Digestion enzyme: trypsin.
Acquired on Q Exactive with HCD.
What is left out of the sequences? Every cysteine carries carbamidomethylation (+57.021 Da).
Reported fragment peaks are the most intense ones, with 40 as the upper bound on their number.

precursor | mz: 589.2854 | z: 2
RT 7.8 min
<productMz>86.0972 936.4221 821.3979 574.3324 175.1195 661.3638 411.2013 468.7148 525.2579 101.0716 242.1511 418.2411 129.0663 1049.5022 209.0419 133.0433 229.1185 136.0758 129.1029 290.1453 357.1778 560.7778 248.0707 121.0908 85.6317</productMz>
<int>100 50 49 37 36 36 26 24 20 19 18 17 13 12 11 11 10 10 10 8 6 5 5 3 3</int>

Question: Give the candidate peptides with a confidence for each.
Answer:
* GALDCSGVKDR: 99%

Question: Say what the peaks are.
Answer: [(175.12, "y1"), (290.15, "y2"), (418.24, "y3"), (574.33, "y5"), (661.36, "y6"), (821.40, "y7"), (411.20, "y7 2+"), (936.42, "y8"), (468.71, "y8 2+"), (1049.50, "y9"), (525.26, "y9 2+"), (560.78, "y10 2+"), (129.07, "b2"), (242.15, "b3"), (357.18, "b4"), (101.07, "a2"), (229.12, "LD internal"), (248.07, "CS internal"), (86.10, "imm. L/I"), (133.04, "imm. C(cam)")]

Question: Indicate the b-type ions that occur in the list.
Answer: b2, b3 and b4.

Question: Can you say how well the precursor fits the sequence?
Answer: Computed m/z 589.2851, giving +0.4 ppm error.